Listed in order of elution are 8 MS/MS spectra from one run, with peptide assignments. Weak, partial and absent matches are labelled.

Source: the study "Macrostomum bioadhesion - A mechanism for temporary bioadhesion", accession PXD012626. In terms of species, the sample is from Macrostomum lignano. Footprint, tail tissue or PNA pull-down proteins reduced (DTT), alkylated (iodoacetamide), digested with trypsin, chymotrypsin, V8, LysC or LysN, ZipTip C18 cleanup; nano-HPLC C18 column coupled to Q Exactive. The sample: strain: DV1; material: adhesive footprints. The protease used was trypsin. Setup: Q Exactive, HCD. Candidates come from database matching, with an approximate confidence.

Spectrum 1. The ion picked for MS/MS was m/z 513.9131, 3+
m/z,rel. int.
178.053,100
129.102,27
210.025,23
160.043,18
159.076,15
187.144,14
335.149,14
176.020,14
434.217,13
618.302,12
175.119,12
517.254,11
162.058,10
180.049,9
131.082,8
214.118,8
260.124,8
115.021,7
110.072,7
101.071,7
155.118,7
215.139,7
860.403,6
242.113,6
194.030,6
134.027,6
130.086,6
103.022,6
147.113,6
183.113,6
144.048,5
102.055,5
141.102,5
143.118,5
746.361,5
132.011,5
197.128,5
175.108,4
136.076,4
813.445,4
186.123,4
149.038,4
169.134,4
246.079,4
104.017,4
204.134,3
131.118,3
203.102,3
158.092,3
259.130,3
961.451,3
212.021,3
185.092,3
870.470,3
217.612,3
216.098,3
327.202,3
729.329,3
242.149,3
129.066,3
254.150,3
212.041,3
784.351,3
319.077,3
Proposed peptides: not identified
Measured neutral mass: 1538.717 Da

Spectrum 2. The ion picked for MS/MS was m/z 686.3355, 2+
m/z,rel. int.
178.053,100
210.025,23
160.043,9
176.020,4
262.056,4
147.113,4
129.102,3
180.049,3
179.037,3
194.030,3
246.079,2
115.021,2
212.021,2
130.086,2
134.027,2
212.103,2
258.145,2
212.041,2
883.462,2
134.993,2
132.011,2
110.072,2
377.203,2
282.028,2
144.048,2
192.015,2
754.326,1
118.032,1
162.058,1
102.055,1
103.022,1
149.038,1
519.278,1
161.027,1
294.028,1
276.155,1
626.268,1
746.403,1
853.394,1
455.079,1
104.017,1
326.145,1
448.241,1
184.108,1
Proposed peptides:
1) [+57.0215]-GPNYHQVAATEK: about even, 40%
Measured neutral mass: 1370.656 Da
Peaks accounted for:
147.11	y1
276.16	y2
377.20	y3
448.24	y4
519.28	y5
746.40	y7
883.46	y8
212.10	b2
326.15	b3
626.27	b5
754.33	b6
853.39	b7
129.10	y1-H2O
130.09	y1-NH3
258.15	y2-H2O
184.11	a2
102.06	E immonium
110.07	H immonium

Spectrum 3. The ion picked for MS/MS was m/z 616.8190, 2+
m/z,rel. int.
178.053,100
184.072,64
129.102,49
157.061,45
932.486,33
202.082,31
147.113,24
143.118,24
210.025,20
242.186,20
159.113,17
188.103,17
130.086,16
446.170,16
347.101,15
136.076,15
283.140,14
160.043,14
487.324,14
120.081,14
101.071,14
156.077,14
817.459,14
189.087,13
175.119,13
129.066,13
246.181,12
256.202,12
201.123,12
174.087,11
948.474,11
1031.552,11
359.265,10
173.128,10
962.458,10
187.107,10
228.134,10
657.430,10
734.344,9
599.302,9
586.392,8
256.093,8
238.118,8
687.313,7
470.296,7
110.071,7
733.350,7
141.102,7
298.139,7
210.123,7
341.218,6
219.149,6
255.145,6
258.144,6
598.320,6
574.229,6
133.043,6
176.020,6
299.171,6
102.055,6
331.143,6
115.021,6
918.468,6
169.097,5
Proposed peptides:
1) [+57.0215]-GSVDC[+57.0215]AVQIVK: more likely than not, 70%
Measured neutral mass: 1231.623 Da
Peaks accounted for:
147.11	y1
246.18	y2
359.27	y3
487.32	y4
586.39	y5
657.43	y6
817.46	y7
932.49	y8
1031.55	y9
202.08	b2
129.10	y1-H2O
130.09	y1-NH3
470.30	y4-NH3
184.07	b2-H2O
283.14	b3-H2O
174.09	a2
299.17	internal AVQ
331.14	internal C[+57.0215]AV
341.22	internal VQI
347.10	internal DC[+57.0215]A
446.17	internal VDC[+57.0215]A
101.07	Q immonium
133.04	C(cam) immonium

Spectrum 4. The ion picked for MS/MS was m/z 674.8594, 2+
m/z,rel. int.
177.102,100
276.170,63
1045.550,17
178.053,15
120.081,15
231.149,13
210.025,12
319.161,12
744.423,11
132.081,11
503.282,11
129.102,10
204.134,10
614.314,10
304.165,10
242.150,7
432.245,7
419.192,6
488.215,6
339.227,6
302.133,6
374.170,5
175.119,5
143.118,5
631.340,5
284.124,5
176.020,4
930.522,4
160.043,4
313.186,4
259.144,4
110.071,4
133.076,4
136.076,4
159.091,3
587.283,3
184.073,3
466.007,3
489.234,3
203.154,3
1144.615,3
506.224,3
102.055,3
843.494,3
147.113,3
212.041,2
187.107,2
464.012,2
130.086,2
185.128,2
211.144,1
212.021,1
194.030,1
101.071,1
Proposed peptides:
1) [+57.0215]-FVDSVLQAIDGK: highly likely, 90%
Modified residues: carbamidomethylation on the N-terminus; Molecular formula: C60H97N15O20; Calculated monoisotopic mass: 1347.7034 Da; Backbone bonds with an ion: 11 of 11; Measured neutral mass: 1347.704 Da; Residues whose order the peaks leave open: none
Peaks accounted for:
147.11	y1
204.13	y2
319.16	y3
432.25	y4
503.28	y5
631.34	y6
744.42	y7
843.49	y8
930.52	y9
1045.55	y10
1144.62	y11
304.17	b2
419.19	b3
506.22	b4
129.10	y1-H2O
130.09	y1-NH3
187.11	y2-NH3
302.13	y3-NH3
614.31	y6-NH3
488.22	b4-H2O
587.28	b5-H2O
177.10	a1
276.17	a2
185.13	internal AI
242.15	internal LQ
313.19	internal LQA
101.07	Q immonium
120.08	F immonium

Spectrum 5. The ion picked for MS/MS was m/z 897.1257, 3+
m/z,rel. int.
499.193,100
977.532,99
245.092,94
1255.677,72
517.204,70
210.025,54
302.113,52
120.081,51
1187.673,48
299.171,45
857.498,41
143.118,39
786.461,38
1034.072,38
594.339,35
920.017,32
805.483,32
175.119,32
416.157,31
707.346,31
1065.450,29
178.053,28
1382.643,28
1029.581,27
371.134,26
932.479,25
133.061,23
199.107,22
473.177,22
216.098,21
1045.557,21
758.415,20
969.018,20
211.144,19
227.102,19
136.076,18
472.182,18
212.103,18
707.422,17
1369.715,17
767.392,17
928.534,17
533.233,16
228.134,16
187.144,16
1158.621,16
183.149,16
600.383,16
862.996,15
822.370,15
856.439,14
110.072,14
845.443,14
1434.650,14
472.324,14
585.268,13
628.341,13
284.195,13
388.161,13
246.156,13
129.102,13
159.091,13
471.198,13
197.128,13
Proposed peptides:
1) GEGVHGAVN[+0.9840]GEGLAANPETAAWQLLAR: highly likely, 90%
Modified residues: deamidation on N9; Molecular formula: C116H181N35O39; Calculated monoisotopic mass: 2688.3256 Da; Backbone bonds with an ion: 14 of 26; Measured neutral mass: 2688.355 Da; Residues whose order the peaks leave open: G1-V8, G10-G12, L13-A15
Peaks accounted for:
175.12	y1
246.16	y2
472.32	y4
600.38	y5
786.46	y6
857.50	y7
928.53	y8
1029.58	y9
1158.62	y10
1255.68	y11
628.34	y11²⁺
1369.72	y12
707.35	b8
822.37	b9
1065.45	b12
533.23	b12²⁺
1434.65	b16
216.10	a3
228.13	internal GAV
110.07	H immonium
159.09	W immonium

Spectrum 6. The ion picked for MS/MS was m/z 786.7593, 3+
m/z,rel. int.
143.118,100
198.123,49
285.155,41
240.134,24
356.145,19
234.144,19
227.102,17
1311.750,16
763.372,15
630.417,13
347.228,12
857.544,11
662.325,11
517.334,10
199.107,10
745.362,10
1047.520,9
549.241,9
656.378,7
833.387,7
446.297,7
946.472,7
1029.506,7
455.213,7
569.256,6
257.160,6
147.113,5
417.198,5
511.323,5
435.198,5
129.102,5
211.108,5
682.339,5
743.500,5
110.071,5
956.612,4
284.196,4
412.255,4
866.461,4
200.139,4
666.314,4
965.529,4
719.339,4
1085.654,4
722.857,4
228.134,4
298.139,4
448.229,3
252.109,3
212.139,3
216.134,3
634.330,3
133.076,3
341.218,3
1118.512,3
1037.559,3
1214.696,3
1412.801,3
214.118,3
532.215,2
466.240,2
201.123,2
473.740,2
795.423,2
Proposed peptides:
1) [+57.0215]-LNPAEHNLTPEEVNILAVISK: more likely than not, 70%
Measured neutral mass: 2357.256 Da
Peaks accounted for:
147.11	y1
234.14	y2
347.23	y3
446.30	y4
517.33	y5
630.42	y6
743.50	y7
857.54	y8
956.61	y9
1085.65	y10
1214.70	y11
1311.75	y12
656.38	y12²⁺
1412.80	y13
1037.56	y19²⁺
285.16	b2
719.34	b6
833.39	b7
417.20	b7²⁺
946.47	b8
473.74	b8²⁺
1047.52	b9
129.10	y1-H2O
216.13	y2-H2O
1029.51	b9-H2O
143.12	a1
257.16	a2
199.11	internal TP
200.14	internal NL-CO
201.12	internal IS
214.12	internal VN
227.10	internal PE
228.13	internal NL
252.11	internal HN
284.20	internal LAV
298.14	internal PAE
341.22	internal NIL
356.15	internal PEE
412.26	internal NILA
435.20	internal PAEH
455.21	internal PEEV
466.24	internal HNLT
549.24	internal PAEHN
569.26	internal PEEVN
662.33	internal PAEHNL
682.34	internal PEEVNI
110.07	H immonium

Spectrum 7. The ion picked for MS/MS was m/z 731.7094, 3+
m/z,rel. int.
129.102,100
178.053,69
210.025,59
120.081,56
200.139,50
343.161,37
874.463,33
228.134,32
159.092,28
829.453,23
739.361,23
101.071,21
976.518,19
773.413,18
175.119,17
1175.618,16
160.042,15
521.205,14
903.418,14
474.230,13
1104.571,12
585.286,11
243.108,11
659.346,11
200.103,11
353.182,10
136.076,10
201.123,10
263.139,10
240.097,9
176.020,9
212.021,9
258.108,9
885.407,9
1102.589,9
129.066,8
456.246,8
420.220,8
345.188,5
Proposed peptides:
1) EQLFEANAIAQFVANEQLR at M+2: highly likely, 90%
Modified residues: none; Molecular formula: C97H151N27O31; Calculated monoisotopic mass: 2190.1069 Da; Backbone bonds with an ion: 8 of 18; Measured neutral mass: 2192.106 Da (M+2 peak); Residues whose order the peaks leave open: E1-Q2, L3-A8, V13-A14, N15-L18
Peaks accounted for:
175.12	y1
659.35	y5
829.45	y7
976.52	y8
1104.57	y9
1175.62	y10
258.11	b2
903.42	b8
240.10	b2-H2O
353.18	b3-H2O
885.41	b8-H2O
101.07	Q immonium
120.08	F immonium

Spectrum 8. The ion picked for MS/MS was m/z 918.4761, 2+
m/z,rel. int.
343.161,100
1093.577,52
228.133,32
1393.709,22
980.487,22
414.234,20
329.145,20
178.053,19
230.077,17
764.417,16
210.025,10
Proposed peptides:
1) INDVSNVLTDFEELVK at M+1: highly likely, 90%
Modified residues: none; Molecular formula: C81H131N19O29; Calculated monoisotopic mass: 1833.9360 Da; Backbone bonds with an ion: 6 of 15; Measured neutral mass: 1834.938 Da (M+1 peak); Residues whose order the peaks leave open: I1-N2, S5-V7, T9-D10, F11-K16
Peaks accounted for:
764.42	y6
980.49	y8
1093.58	y9
1393.71	y12
228.13	b2
343.16	b3
230.08	internal ND
329.15	internal NDV
414.23	internal SNVL